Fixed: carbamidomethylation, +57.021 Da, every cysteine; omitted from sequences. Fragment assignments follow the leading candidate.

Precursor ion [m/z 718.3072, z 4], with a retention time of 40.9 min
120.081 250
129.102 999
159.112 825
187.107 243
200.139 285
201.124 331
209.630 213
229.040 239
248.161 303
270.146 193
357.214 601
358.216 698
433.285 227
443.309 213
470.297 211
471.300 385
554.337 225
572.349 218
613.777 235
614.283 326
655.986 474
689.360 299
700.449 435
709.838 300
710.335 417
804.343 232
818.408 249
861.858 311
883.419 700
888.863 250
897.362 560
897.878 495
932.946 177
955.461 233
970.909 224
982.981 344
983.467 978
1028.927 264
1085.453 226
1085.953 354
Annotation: {"y(3)++ +SRR": 209.630, "y(10)++": 613.777, "y(13)++ +DEH": 804.343, "y(14)++ +D": 861.858, "y(15)++ +A": 897.362, "y(16)++ +F": 970.909, "y(18)++ +ND": 1085.453, "b(2) +AK": 200.139, "y(15)-NH3++": 888.863, "imm(F)": 120.081, "y(10)++ M+1": 614.283, "y(18)++ M+1": 1085.953}
Putative peptide: AKDIGSENDFADDEHSTFEDNDSRR (90%)
Chemical formula: C116H172N36O50
Calculated mass: 2869.2023 Da
Error: -0.9 ppm
Intensity explained: 24%
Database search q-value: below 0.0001
Observed mass: 2869.200 Da

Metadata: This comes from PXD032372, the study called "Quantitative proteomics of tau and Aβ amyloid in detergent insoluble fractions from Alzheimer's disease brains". The sample under study is from Homo sapiens. Sample conditions: material: frontal cortex; clinical group: Alzheimer's disease. Digestion enzyme: trypsin. Mass spectrometer Orbitrap Eclipse, fragmentation HCD.